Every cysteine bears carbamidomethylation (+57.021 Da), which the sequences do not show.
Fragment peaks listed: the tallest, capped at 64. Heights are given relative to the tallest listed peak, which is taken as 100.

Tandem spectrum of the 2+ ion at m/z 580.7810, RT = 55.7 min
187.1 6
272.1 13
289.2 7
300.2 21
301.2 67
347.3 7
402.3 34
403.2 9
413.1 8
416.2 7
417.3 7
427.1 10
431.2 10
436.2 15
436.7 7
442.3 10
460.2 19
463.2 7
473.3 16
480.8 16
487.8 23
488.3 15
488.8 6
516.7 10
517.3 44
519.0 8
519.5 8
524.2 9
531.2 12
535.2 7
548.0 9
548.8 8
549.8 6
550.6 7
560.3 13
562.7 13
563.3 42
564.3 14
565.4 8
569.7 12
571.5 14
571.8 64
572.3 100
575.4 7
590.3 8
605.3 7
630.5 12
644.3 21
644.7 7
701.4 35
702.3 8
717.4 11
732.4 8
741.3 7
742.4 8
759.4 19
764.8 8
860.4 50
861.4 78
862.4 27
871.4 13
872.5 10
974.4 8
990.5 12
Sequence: DAICALDTPGK
ID confidence: 99%
Modified residues: only the fixed ones
Chemical formula: C48H81N13O18S
Calculated mass: 1159.5543 Da
Error: -5.9 ppm
Matched intensity: 53%
Bonds covered: 7 of 10
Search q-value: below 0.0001
Protein match: NAD(P)(+)--arginine ADP-ribosyltransferase (AB1Y20_023064, A0AB34JG02)
Residues: 107-117
Species: Prymnesium parvum
Fragment annotation: y(3) +PGK (301.2), y(4) +T (402.3), y(5) +D (517.3), y(6) +L (630.5), y(7) +A (701.4), y(8) +C (861.4), y(8)++ (431.2), y(9) +I (974.4), y(9)++ (487.8), b(2) +DA (187.1), b(3) +I (300.2), b(4) +C (460.2), b(5) +A (531.2), b(6) +L (644.3), b(7) +D (759.4), b(8) +T (860.4), b(7)-H2O (741.3), a(3) (272.1), precursor-H2O++ (571.8), y(4) iso1 (403.2), y(7) iso1 (702.3), y(8) iso1 (862.4)

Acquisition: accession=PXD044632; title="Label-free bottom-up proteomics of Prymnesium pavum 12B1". Taxonomy: Prymnesium parvum. Experimental condition: strain: 12B1; material: lyophilized cell pellet; extract: tryptic peptides (urea/SDS lysate). Cleavage enzyme: trypsin. How were the spectra acquired? On Orbitrap Fusion, using CID. Fragment masses are of low resolution, good to about 0.5 m/z.